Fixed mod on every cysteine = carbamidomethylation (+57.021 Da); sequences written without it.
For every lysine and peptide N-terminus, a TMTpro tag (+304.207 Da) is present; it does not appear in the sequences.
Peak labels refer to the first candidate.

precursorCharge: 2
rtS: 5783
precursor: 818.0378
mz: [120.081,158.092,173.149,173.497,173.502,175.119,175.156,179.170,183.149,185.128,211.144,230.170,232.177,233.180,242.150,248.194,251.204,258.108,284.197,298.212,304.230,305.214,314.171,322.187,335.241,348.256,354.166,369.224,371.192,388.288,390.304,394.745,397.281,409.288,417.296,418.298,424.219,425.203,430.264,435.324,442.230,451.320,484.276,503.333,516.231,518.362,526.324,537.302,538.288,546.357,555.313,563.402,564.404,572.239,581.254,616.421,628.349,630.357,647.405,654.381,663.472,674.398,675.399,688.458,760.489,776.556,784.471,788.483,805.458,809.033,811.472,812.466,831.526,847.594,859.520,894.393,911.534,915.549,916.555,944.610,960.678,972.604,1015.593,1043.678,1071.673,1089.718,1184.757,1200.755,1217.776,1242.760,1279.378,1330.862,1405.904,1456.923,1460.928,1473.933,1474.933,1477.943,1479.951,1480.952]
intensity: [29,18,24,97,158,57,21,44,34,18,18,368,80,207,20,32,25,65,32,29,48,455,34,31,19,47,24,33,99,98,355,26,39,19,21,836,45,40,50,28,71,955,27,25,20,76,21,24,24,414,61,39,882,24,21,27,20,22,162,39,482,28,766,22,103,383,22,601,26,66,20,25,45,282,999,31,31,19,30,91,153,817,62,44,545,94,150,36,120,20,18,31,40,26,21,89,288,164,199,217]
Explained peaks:
internal LA: 185.128
internal QE: 258.108
internal ALV: 284.197
internal LAL: 298.212
intact tag: 305.214
internal ELA: 314.171
internal QEL: 371.192
a1: 390.304
internal LALV: 397.281
b1: 418.298
internal QELA: 442.230
y1: 451.320
a2: 518.362
b2: 546.357
y2: 564.404
a3: 647.405
y3: 663.472
b3: 675.399
a4: 760.489
y4: 776.556
b4: 788.483
p-18^2: 809.033
a5: 831.526
y5: 847.594
b5: 859.520
a6: 944.610
y6: 960.678
b6: 972.604
a7: 1043.678
b7: 1071.673
y7: 1089.718
b8: 1184.757
y8-17: 1200.755
y8: 1217.776
ID: LQELALVLK
How sure: 99%
Calculated mass: 1634.0628 Da; Mass error: -1.1 ppm; Intensity explained: 74%; Bond coverage: 8 of 8; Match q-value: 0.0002; Measured neutral mass: 1634.061 Da; Residues whose order the peaks leave open: none

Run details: Species: Rattus norvegicus. Digestion protease: trypsin. Instrument used: Orbitrap Fusion. Fragmentation used: HCD.